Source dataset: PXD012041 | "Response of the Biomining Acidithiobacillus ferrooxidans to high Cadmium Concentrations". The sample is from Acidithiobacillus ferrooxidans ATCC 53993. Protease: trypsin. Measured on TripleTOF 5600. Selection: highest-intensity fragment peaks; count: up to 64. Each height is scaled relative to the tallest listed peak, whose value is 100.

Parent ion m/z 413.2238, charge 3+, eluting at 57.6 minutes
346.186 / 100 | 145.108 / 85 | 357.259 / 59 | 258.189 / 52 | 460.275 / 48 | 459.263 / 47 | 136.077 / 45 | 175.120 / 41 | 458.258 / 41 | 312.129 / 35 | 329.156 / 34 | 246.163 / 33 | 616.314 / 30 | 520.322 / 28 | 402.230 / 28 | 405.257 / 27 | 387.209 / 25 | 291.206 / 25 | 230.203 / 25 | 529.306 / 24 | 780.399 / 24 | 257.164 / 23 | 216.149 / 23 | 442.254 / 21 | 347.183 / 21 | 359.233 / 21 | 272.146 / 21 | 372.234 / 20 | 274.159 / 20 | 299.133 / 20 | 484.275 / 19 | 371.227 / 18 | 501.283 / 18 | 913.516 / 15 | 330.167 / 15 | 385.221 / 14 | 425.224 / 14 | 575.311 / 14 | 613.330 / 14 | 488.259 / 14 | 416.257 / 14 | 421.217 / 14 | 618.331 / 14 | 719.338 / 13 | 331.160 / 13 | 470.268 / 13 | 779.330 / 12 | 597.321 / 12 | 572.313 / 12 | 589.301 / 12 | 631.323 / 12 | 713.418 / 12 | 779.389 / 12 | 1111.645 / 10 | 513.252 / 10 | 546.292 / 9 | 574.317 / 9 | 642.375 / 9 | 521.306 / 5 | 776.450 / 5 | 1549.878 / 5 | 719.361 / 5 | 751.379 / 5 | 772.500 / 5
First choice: (+144.10)-IVYSGDLGNR - 99%
PTMs: an iTRAQ 4-plex tag on the N-terminus
Theoretical neutral mass: 1236.6584 Da
Matched intensity: 36%
Backbone bonds with an ion: 7 of 9
Source protein: MBL fold metallo-hydrolase (DN052_09730, A0A2W1K1W4)
Residues the ladder does not order: G5-D6, G8-N9
Marked peaks:
  346.186 y3
  145.108 intact tag
  357.259 b2
  258.189 b1
  459.263 y4
  136.077 Y immonium
  175.120 y1
  329.156 y3-NH3
  520.322 b3
  631.323 y6
  779.389 b6